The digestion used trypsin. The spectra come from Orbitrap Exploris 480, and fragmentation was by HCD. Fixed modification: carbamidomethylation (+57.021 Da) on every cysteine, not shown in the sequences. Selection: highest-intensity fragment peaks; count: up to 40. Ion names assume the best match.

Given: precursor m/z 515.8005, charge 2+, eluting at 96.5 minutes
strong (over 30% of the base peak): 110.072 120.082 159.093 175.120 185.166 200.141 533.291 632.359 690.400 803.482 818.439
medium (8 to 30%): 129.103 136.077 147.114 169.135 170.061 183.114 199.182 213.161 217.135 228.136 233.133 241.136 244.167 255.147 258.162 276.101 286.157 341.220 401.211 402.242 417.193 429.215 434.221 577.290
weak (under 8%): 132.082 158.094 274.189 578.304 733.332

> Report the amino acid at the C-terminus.
R, arginine.

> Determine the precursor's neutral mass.
That works out to 1029.586 Da: (m/z − 1.00728) × 2.

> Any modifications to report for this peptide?
No, there is none to report.

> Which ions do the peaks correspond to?
175.120: y(1); 274.189: y(2); 434.221: y(3); 533.291: y(4); 632.359: y(5); 818.439: y(6); 213.161: b(2); 158.094: y(1)-NH3; 417.193: y(3)-NH3; 401.211: y(6)-NH3++; 185.166: a(2); 258.162: internal VW-CO; 286.157: internal VW; 159.093: immonium W

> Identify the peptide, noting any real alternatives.
LVWVVCVR (secure)

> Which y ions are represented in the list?
y1, y2, y3, y4, y5 and y6.

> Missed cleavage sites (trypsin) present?
No.

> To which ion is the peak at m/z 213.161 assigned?
m/z 213.161 is labelled b(2), which refers to the first 2 residues (LV), charge 1+.